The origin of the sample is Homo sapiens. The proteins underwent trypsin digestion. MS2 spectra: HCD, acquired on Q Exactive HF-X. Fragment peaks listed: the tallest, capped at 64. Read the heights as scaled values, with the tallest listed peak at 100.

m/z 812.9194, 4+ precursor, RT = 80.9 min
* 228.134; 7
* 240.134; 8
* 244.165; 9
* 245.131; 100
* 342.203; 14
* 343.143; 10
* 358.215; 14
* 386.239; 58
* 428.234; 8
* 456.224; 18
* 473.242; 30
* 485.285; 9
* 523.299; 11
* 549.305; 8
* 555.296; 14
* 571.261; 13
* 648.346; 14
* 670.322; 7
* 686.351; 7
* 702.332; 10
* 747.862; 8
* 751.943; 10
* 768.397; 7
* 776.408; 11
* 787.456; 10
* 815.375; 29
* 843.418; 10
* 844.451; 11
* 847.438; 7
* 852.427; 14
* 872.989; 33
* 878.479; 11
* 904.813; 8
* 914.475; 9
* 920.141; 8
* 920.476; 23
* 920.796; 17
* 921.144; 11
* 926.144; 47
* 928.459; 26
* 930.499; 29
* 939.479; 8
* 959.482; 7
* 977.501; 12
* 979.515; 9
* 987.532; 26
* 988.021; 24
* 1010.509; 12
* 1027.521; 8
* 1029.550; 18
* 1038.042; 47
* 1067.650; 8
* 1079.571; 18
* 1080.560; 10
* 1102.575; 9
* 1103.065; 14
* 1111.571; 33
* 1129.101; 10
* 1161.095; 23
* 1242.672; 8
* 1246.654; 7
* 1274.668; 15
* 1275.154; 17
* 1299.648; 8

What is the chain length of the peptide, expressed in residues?
Length: 30 residues.

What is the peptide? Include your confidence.
MLLDPMGGIVM(ox)TNDGNAILREIQVQHPAAK (99%)

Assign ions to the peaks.
ion	m/z
internal QV	228.134
internal PAA	240.134
b2	245.131
internal LLD	342.203
internal PMGG	343.143
b3	358.215
y4	386.239
internal PMGGI	456.224
b4	473.242
y5	523.299
internal PMGGIV	555.296
y13^2	751.943
y14^2	787.456
b8	815.375
y16^2	872.989
y8	878.479
y26^3	926.144
b9	928.459
y17^2	930.499
y18^2	987.532
b10	1027.521
y19-NH3^2	1029.550
y19^2	1038.042
y20-CH4SO^2	1079.571
y20-H2O^2	1102.575
y20-NH3^2	1103.065
y20^2	1111.571
y21-CH4SO^2	1129.101
y21^2	1161.095
y24-CH4SO^2	1242.672
y24^2	1274.668
b24^2	1299.648

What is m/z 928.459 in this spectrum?
The annotation at m/z 928.459 is b9, which stands for the first 9 residues (MLLDPMGGI), charge 1+.

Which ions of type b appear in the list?
b2, b3, b4, b8, b9, b10 and b24.

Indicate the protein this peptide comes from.
T-complex protein 1 subunit gamma (CCT3, P49368), residues 49 to 78.

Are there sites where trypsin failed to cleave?
1; cleavage was missed after R20.